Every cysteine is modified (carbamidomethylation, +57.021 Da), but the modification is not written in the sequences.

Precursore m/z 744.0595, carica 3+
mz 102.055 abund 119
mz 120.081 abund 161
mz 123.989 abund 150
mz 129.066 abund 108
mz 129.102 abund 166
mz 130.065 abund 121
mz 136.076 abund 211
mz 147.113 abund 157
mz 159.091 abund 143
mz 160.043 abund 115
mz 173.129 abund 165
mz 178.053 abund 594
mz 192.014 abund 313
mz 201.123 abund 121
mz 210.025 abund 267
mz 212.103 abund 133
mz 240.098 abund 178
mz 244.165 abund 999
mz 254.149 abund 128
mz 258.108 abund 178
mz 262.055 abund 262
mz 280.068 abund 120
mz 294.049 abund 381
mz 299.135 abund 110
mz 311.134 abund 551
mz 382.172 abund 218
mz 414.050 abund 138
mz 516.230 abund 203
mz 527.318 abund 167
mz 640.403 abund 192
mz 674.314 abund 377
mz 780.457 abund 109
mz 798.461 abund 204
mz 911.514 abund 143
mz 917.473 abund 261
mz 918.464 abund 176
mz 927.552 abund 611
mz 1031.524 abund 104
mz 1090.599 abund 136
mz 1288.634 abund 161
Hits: {"KGEIVIGTLGTDEPNSFIDPK": 0.90}
Chemical formula: C99H160N24O34
Calculated mass: 2229.1529 Da
Error: +1.7 ppm
Precursor neutral mass: 2229.157 Da
Residues whose order the peaks leave open: K1-V5, G7-E13, P14-D19
Peaks accounted for: 244.17 = y2, 674.31 = int PNSFID, 917.47 = y8, 640.40 = b6, 527.32 = b5, 129.10 = y1-18, 120.08 = Imm-F, 147.11 = y1, 102.06 = Imm-E, 299.14 = int PNS, 780.46 = b8-18

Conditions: The peptides come from proteins digested with trypsin. Run on Orbitrap Fusion. The peak lists were processed by MaxQuant, which moves fragments of known charge to their 1+ m/z.